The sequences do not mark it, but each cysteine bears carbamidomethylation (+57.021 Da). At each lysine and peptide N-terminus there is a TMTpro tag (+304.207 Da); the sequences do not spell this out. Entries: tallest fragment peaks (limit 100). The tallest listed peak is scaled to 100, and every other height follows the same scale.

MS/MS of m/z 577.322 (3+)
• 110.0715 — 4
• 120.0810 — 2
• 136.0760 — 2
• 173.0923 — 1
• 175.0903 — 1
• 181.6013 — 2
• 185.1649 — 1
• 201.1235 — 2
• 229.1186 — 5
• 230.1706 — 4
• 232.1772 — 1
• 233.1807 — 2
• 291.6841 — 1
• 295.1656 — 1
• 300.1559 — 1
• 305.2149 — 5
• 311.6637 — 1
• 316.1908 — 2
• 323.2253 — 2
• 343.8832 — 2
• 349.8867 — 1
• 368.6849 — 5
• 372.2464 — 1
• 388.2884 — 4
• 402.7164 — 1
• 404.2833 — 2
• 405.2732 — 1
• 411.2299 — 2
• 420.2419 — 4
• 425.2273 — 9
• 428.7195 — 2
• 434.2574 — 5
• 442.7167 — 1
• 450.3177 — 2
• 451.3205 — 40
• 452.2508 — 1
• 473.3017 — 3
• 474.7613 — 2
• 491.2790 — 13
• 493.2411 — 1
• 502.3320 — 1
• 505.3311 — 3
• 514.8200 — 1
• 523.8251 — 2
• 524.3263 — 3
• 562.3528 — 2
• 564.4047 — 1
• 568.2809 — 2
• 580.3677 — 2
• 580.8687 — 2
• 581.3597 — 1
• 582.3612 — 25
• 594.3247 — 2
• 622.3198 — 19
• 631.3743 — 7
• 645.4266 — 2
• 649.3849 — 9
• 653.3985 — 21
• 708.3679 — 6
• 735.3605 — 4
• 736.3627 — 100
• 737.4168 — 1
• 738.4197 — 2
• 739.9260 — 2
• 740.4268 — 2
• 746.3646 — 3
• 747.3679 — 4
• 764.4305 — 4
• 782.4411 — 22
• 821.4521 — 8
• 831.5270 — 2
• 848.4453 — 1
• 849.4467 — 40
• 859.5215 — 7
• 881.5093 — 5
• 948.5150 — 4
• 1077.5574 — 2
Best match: DGMQLLADMK
Posterior probability: 0.65
Could also be: DGMQLLDAMK (0.30)
The order of two neighbouring residues is in doubt.
Matched peaks, assuming the first: 451.3205 (y1), 582.3612 (y2), 291.6841 (y2++), 881.5093 (y5), 420.2419 (b1), 736.3627 (b4), 849.4467 (b5), 708.3679 (a4), 821.4521 (a5), 300.1559 (int(LAD)), 305.2149 (intact tag)

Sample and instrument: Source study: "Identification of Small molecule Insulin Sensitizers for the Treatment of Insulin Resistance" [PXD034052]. In terms of species, the sample is from Mus musculus. Sample details: multiplex: pooled TMTpro-16plex channels of mixed experimental conditions. Digestion enzyme: trypsin. Spectra from Orbitrap Eclipse, fragmentation method HCD.